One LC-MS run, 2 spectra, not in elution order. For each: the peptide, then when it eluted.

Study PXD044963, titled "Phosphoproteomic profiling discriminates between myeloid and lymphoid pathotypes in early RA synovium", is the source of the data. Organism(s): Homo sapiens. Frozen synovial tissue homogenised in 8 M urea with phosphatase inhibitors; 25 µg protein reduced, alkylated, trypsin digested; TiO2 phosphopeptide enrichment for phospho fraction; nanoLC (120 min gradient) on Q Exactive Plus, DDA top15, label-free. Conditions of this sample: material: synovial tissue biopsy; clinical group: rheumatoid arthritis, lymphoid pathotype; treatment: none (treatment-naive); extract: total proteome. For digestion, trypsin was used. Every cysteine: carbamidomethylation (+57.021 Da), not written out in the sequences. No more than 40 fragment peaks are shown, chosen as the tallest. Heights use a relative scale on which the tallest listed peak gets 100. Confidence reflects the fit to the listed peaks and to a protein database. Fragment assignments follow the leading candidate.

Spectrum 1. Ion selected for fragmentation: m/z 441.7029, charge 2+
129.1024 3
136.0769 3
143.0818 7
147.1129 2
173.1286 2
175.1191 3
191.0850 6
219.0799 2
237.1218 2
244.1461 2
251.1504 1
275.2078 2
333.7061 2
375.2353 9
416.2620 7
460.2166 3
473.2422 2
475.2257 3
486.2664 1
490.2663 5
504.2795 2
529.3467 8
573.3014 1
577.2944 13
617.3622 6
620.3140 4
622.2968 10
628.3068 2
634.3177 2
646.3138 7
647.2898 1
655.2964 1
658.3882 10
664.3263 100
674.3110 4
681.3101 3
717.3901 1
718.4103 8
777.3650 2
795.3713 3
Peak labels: y1 at 175.1191, a2 at 191.0850, b2 at 219.0799, y4-NH3 2+ at 237.1218, y3 at 375.2353, y4 at 490.2663, y5 at 577.2944, y6-H2O at 646.3138, y6 at 664.3263, y7 at 795.3713
Proposed sequence: SMSSDSLR (prob. 99%)
RT (min): 32.6

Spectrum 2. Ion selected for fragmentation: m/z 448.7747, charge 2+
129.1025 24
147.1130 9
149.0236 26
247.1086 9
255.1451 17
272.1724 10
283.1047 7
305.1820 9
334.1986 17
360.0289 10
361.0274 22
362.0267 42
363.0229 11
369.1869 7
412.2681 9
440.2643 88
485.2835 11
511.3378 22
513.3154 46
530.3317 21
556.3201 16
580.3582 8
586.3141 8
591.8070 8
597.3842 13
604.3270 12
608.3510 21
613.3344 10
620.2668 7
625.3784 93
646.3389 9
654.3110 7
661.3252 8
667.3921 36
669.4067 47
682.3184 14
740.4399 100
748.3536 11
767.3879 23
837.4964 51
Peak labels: y2-NH3 at 255.1451, y2 at 272.1724, y3-NH3 at 369.1869, b4 at 412.2681, prec-NH3 2+ at 440.2643, y4 at 485.2835, b5 at 511.3378, y5 at 556.3201, a6 at 597.3842, b6-NH3 at 608.3510, b6 at 625.3784, y6 at 669.4067, y7 at 740.4399
Proposed sequence: RALAVNPR (prob. 99%)
RT (min): 27.1